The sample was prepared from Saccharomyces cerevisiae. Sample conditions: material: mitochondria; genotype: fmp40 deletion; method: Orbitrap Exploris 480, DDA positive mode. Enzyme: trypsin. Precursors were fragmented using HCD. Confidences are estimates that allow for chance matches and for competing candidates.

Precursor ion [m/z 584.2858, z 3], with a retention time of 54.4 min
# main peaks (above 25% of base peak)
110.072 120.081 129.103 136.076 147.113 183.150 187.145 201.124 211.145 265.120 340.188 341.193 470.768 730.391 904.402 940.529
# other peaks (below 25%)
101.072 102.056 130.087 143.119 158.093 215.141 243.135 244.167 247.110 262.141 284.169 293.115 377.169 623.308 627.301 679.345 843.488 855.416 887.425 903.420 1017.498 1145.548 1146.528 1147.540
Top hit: YPDKFNVTYFVDDK
Estimated probability: 0.90
Runners-up: none
Monoisotopic mass: 1749.8250 Da; Precursor mass error: +6.0 ppm; Share of listed intensity explained: 29%; Bond coverage: 5 of 13; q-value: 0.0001; Organism: Saccharomyces cerevisiae; Measured neutral mass: 1749.836 Da
Peak assignments:
120.081 → imm. F
129.103 → y1-H2O
130.087 → y1-NH3
136.076 → imm. Y
147.113 → y1
262.141 → y2
377.169 → y3
623.308 → y5
679.345 → y11-H2O^2
887.425 → y7